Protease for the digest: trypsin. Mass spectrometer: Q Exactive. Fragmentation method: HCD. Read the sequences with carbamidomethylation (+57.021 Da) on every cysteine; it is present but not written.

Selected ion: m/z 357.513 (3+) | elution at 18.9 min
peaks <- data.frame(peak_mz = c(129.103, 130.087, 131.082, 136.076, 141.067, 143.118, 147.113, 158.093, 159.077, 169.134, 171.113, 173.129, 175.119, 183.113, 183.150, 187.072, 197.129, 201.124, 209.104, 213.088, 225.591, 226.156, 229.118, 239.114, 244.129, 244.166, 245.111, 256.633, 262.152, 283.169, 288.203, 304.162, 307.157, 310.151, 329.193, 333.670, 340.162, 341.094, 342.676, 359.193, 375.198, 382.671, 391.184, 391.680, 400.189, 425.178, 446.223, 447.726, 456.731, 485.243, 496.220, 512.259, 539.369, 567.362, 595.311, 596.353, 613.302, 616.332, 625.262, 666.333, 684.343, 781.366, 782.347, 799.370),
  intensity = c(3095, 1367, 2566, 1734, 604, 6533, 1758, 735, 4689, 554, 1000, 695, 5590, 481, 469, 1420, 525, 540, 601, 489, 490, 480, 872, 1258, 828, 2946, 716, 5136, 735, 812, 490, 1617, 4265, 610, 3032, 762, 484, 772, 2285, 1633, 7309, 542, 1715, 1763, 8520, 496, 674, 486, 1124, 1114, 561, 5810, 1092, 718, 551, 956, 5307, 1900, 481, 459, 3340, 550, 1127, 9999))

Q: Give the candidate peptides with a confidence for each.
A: TGLDATHAER (0.99)

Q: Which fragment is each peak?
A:
y7	799.370
y7^2+	400.189
y3	375.198
int(GL-CO)	143.118
y4	512.259
y1	175.119
y5	613.302
y4^2+	256.633
b2	159.077
y5^2+	307.157
y6	684.343
a3	244.166
a2	131.082
y6^2+	342.676
y7-NH3^2+	391.680
y7-H2O^2+	391.184
y2	304.162
int(DA)	187.072
int(TH)	239.114
y7-NH3	782.347
y8^2+	456.731
y9^2+	485.243
int(GL)	171.113
int(LD)	229.118
y6-H2O^2+	333.670
y1-NH3	158.093
int(ATH)	310.151
b2-H2O	141.067
int(HA)	209.104
y7-H2O	781.366
int(LD-CO)	201.124
int(DATH)	425.178
y8-H2O^2+	447.726
y6-H2O	666.333

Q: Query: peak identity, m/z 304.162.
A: Peak m/z 304.162 -> y2: the last 2 residues (ER), charge 1+.